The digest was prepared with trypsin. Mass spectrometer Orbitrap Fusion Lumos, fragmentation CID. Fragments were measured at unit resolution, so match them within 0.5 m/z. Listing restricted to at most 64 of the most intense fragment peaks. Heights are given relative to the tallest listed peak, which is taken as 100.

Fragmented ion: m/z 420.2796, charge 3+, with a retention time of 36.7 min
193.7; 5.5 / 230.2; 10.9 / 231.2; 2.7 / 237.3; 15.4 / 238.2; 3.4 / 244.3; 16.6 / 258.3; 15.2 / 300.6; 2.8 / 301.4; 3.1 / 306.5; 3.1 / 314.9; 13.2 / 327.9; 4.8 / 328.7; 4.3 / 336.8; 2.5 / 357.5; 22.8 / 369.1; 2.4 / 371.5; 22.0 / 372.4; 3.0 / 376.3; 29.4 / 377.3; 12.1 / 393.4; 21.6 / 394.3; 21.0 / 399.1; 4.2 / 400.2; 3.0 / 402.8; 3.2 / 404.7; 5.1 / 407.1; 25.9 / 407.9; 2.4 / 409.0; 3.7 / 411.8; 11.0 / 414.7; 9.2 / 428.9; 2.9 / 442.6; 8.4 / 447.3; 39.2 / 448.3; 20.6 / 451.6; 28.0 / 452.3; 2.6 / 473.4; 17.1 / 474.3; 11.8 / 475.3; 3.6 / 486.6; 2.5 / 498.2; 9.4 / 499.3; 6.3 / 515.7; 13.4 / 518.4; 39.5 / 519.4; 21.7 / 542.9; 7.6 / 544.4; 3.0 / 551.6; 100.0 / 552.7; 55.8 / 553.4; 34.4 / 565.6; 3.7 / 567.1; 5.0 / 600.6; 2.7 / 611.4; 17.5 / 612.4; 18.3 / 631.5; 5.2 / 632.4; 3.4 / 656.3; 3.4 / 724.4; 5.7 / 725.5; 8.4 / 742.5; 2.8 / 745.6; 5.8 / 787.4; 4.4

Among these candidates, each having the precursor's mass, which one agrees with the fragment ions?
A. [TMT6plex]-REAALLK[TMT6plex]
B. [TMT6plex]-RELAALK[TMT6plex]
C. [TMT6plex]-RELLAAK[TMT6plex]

C, [TMT6plex]-RELLAAK[TMT6plex]. b and y ions matched in the spectrum: 9 for A, 8 for B and 12 for C.

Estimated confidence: 95%
Assigned peaks:
b2(2+)	258.3
b3(2+)	314.9
b4(2+)	371.5
y1	376.3
b5(2+)	407.1
prec-18(3+)	414.7
b6(2+)	442.6
y2	447.3
b2-17	498.2
y3	518.4
b3-17	611.4
y4	631.5